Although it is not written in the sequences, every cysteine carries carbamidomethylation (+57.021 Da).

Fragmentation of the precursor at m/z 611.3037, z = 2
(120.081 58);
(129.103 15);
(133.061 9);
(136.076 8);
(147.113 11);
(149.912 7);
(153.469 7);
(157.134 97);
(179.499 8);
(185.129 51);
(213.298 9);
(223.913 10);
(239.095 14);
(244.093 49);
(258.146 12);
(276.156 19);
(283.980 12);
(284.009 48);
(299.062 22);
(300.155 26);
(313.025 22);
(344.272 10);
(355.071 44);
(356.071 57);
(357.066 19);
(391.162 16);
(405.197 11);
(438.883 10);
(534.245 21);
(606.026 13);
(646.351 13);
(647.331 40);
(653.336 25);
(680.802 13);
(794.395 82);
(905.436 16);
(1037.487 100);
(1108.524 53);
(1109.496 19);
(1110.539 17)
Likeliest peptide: LADQFLEEQ[Deamidated]K
Assignment confidence: 0.99
Chemical formula: C54H84N12O20 | Theoretical neutral mass: 1220.5925 Da | Mass error: +0.3 ppm | Intensity explained: 62% | Bond coverage: 9 of 9 | Species: Homo sapiens | Neutral mass: 1220.593 Da
Annotation:
147.113,y1
276.156,y2
405.197,y3
534.245,y4
647.331,y5
794.395,y6
1037.487,y8
1108.524,y9
185.129,b2
300.155,b3
129.103,y1-H2O
258.146,y2-H2O
905.436,y7-NH3
157.134,a2
244.093,int(DQ)
391.162,int(DQF)
120.081,immonium F

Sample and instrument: The biological source of the sample is Homo sapiens. For digestion, trypsin was used. Spectra were acquired by HCD fragmentation.